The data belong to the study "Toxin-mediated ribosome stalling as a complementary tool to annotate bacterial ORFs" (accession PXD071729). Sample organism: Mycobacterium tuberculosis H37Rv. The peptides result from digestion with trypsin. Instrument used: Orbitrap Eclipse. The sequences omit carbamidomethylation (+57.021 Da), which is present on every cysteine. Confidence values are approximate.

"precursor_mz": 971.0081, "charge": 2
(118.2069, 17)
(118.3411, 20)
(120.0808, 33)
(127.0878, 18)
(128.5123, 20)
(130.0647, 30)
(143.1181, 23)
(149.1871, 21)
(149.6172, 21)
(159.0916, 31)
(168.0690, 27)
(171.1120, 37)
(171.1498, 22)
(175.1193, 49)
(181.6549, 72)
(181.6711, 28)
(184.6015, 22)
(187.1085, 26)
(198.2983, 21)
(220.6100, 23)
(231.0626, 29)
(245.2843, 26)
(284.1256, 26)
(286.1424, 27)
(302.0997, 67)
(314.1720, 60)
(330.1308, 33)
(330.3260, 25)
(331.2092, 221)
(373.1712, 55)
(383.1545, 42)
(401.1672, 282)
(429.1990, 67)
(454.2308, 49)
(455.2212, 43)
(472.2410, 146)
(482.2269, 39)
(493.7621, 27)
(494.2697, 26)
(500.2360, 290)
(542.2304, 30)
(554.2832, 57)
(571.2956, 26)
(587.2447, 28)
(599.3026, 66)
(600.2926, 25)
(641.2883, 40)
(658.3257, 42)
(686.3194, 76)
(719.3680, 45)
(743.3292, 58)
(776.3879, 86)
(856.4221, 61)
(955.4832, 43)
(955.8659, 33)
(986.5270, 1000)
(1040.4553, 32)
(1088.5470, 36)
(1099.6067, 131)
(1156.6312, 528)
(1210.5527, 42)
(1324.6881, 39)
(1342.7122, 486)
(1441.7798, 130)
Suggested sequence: VADDVVWGLPLGTTADVGR, probability 99%
PTMs: none | Calculated monoisotopic mass: 1940.0003 Da | Mass error: +0.7 ppm | Explained intensity: 77% | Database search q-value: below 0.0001 | Protein: Uncharacterized ABC transporter ATP-binding protein Rv2326c (Rv2326c, P9WQI7) | Position in protein: 338-356 | Taxon: Mycobacterium tuberculosis
Peak identities:
y1 175.1193
y3 331.2092
y7 719.3680
y8 776.3879
y10 986.5270
y10(2+) 493.7621
y11 1099.6067
y12 1156.6312
y13 1342.7122
y14 1441.7798
b2 171.1120
b3 286.1424
b4 401.1672
b5 500.2360
b6 599.3026
b9 955.4832
y13-18 1324.6881
b4-18 383.1545
b5-18 482.2269
a2 143.1181
a4 373.1712
a5 472.2410
internal-DD 231.0626
internal-ADD 302.0997
internal-DVV 314.1720
internal-DDV 330.1308
internal-DDVV 429.1990
imm W 159.0916